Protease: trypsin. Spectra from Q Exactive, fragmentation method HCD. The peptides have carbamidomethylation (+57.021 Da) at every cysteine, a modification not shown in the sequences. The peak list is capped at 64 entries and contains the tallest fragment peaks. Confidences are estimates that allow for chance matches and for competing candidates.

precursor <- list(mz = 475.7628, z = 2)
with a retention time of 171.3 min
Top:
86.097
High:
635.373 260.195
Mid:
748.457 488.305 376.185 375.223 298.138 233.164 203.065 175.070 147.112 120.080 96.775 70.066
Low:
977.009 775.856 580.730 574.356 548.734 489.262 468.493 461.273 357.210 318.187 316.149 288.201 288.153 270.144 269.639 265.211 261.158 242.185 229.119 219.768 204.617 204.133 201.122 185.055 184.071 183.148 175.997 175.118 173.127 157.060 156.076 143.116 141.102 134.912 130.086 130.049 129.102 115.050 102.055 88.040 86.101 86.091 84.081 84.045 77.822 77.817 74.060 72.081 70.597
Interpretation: DSLFIDIK (0.99)
Modifications: none | Chemical formula: C44H71N9O14 | Precursor mass error: -1.1 ppm | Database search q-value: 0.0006 | Observed mass: 949.511 Da
Interpreted peaks:
86.097 L/I immonium
635.373 y5
260.195 y2
175.070 a2
203.065 b2
488.305 y4
376.185 internal FID
147.112 y1
748.457 y6
298.138 b3-H2O
120.080 F immonium
375.223 y3
233.164 internal LF-CO
261.158 internal LF
129.102 y1-H2O
88.040 a1
130.086 y1-NH3
316.149 b3
173.127 internal SL-CO
201.122 internal SL
461.273 internal SLFI
84.081 K-NH3 immonium
185.055 b2-H2O
242.185 y2-H2O
318.187 y5^2
288.153 a3
357.210 y3-H2O
229.119 internal ID